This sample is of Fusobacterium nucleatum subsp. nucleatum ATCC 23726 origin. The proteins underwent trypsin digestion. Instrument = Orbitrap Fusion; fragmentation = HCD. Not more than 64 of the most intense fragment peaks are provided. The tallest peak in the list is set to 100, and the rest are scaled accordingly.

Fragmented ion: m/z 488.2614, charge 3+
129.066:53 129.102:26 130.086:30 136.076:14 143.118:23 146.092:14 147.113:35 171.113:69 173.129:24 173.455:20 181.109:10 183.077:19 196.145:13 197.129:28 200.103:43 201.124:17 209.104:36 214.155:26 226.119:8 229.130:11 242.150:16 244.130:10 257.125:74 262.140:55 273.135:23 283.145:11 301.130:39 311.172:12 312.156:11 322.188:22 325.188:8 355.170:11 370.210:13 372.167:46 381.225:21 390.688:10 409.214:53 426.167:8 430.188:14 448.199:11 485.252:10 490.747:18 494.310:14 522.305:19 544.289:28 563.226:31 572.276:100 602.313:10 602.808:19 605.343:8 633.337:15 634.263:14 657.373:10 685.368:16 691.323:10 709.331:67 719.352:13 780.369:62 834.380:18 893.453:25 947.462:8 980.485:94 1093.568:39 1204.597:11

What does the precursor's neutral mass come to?
Applying (m/z − 1.00728) × 3 yields 1461.762 Da.

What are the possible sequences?
IGAQLSLAHYFDK
Posterior probability: 99%

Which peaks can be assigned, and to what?
147.113 [y1]; 262.140 [y2]; 572.276 [y4]; 709.331 [y5]; 355.170 [y5^2+]; 780.369 [y6]; 390.688 [y6^2+]; 893.453 [y7]; 980.485 [y8]; 490.747 [y8^2+]; 1093.568 [y9]; 171.113 [b2]; 242.150 [b3]; 370.210 [b4]; 129.102 [y1-18]; 130.086 [y1-17]; 244.130 [y2-18]; 691.323 [y5-18]; 1204.597 [y10-17]; 602.313 [y10-18^2+]; 602.808 [y10-17^2+]; 143.118 [a2]; 214.155 [a3]; 129.066 [internal-GA]; 173.129 [internal-LS-28]; 181.109 [internal-AH-28]; 200.103 [internal-AQ]; 201.124 [internal-LS]; 209.104 [internal-AH]; 257.125 [internal-GAQ]; 273.135 [internal-HY-28]; 301.130 [internal-HY]; 322.188 [internal-LAH]; 372.167 [internal-AHY]; 426.167 [internal-YFD]; 448.199 [internal-HYF]; 485.252 [internal-LAHY]; 563.226 [internal-HYFD]; 136.076 [imm(Y)]

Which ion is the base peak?
m/z 572.276 is due to y4, that is, the last 4 residues (YFDK), charge 1+.

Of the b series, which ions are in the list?
b2, b3 and b4.

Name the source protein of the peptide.
TonB-dependent receptor plug domain protein (HMPREF0397_0113, D5RA78), residues 509 to 521.